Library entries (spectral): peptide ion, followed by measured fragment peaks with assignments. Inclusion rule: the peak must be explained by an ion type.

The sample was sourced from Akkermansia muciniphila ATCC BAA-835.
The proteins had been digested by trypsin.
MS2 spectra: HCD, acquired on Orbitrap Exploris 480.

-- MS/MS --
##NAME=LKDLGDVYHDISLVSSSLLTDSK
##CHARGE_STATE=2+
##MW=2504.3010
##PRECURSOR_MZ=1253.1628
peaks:
110.07 <12> imm H
129.10 <44> y_1-H2O
234.15 <35> y_2
349.17 <17> y_3
357.22 <11> b_3
385.21 <13> internal LGDV
450.22 <64> y_4
563.30 <43> y_5
642.35 <38> b_6
676.39 <16> y_6
741.42 <36> b_7
763.42 <19> y_7
784.93 <10> b_14²⁺
850.46 <20> y_8
904.48 <27> b_8
906.47 <12> b_17-H2O²⁺
937.49 <72> y_9
963.51 <13> b_18-NH3²⁺
1018.52 <10> y_19²⁺
1028.54 <13> b_19²⁺
1036.55 <27> y_10
1041.53 <31> b_9
1075.06 <25> y_20²⁺
1075.56 <42> y_20²⁺ 13C
1128.08 <12> b_21-NH3²⁺
1132.58 <23> y_21²⁺
1133.07 <39> y_21²⁺ 13C
1136.60 <26> b_21²⁺
1137.10 <42> b_21²⁺ 13C
1149.62 <15> y_11
1156.57 <37> b_10
1236.67 <43> y_12
1244.16 <33> precursor-H2O²⁺
1244.66 <100> precursor-NH3²⁺
1269.66 <28> b_11
1356.67 <10> b_12
1464.77 <23> y_14
1469.76 <17> b_13
1568.84 <26> b_14
1601.86 <24> y_15
1764.90 <15> y_16
Confidence in the match: very strong